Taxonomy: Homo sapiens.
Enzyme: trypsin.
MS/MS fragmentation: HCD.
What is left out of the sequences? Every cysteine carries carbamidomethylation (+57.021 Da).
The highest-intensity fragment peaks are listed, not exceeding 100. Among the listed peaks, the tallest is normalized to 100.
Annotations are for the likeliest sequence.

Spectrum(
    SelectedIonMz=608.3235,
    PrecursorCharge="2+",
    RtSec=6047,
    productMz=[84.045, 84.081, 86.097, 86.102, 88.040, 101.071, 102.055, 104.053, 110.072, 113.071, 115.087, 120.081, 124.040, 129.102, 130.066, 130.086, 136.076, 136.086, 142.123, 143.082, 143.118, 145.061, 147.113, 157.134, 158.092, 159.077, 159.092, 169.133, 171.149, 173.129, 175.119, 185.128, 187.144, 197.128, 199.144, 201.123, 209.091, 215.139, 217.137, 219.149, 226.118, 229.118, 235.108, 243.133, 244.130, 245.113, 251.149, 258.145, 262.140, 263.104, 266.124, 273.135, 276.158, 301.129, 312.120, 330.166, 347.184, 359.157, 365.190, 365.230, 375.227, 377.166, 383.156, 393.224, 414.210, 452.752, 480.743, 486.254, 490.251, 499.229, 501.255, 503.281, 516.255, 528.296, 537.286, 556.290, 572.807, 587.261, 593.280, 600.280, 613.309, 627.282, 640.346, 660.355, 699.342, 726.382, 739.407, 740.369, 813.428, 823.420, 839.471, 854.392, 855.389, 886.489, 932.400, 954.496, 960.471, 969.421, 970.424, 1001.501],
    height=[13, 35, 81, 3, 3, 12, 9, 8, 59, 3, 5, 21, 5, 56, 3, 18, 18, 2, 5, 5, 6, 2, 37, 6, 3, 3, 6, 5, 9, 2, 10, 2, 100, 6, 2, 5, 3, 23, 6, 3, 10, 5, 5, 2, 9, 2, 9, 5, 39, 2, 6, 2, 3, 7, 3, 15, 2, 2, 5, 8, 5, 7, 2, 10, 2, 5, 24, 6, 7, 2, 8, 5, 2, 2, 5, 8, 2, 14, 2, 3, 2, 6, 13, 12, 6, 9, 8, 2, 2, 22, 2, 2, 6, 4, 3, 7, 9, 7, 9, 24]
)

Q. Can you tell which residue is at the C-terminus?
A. Lysine, symbol K.

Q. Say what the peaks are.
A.
  147.113 y1
  276.158 y2
  375.227 y3
  503.281 y4
  640.346 y5
  739.407 y6
  886.489 y7
  1001.501 y8
  501.255 y8++
  215.139 b2
  330.166 b3
  129.102 y1-H2O
  130.086 y1-NH3
  258.145 y2-H2O
  486.254 y4-NH3
  197.128 b2-H2O
  823.420 b7-H2O
  187.144 a2
  201.123 internal-ID-CO
  229.118 internal-ID
  235.108 internal-DF-CO
  263.104 internal-DF
  266.124 internal-HQ
  499.229 internal-DFVH
  84.045 imm(E-H2O)
  84.081 imm(K-NH3)
  86.097 imm(L/I)
  88.040 imm(D)
  101.071 imm(Q)
  102.055 imm(E)
  110.072 imm(H)
  120.081 imm(F)

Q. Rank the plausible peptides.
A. TIDFVHQVEK [confident, 99%]
Likely interfering peptide: AAIHYGILDDK, charge 2, m/z 608.32; its peaks: b2 143.082, y2 262.140, y3 377.166, b4 393.224, y4 490.251, b5 556.290, b6 613.309, y6 660.355